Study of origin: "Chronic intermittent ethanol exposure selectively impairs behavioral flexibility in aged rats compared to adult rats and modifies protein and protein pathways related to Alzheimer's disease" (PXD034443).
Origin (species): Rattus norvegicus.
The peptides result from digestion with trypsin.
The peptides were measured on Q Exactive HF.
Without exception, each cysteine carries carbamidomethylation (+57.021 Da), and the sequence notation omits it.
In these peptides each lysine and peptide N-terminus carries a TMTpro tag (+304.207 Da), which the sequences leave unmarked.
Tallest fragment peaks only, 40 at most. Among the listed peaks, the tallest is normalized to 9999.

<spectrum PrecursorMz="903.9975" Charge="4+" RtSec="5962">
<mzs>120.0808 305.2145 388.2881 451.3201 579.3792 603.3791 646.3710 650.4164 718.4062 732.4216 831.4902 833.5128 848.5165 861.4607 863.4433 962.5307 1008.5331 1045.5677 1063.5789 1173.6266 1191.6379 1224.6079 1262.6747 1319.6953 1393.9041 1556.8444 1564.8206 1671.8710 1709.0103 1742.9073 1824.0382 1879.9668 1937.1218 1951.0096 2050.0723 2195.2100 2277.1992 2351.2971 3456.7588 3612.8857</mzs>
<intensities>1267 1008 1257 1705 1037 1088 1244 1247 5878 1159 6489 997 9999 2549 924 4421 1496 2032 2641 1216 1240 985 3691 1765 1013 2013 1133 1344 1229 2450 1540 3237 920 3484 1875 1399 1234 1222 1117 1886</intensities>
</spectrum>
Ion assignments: 451.3201 [y1 +K] | 579.3792 [y2 +Q] | 650.4164 [y3 +A] | 848.5165 [y5 +PT] | 1393.9041 [y7 +KI] | 1709.0103 [y10 +AEN[Deamidated]] | 1824.0382 [y11 +D] | 1937.1218 [y12 +L] | 2195.2100 [y14 +EE] | 2351.2971 [y16 +GV] | 603.3791 [b3 +NIA] | 718.4062 [b4 +D] | 831.4902 [b5 +L] | 962.5307 [b6 +M] | 1063.5789 [b7 +T] | 1191.6379 [b8 +Q] | 1262.6747 [b9 +A] | 1319.6953 [b10 +G] | 1045.5677 [b7-H2O] | 1173.6266 [b8-H2O] | 305.2145 [cleaved tag]
Assignment: NIADLMTQAGVEELDAEN[Deamidated]KIPTAQK
Est. probability: 95%
Theoretical neutral mass: 3611.9538 Da
Mass error: +2.0 ppm
Intensity explained: 63%
Bond coverage: 17 of 24
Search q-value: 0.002
Source protein: Heat shock factor-binding protein 1 (Hsbp1, Q8K3X8)
Taxon: Rattus norvegicus
Measured neutral mass: 3611.961 Da
Order not fixed by the main ion series: N1-A3, A16-N18, K19-I20, P21-T22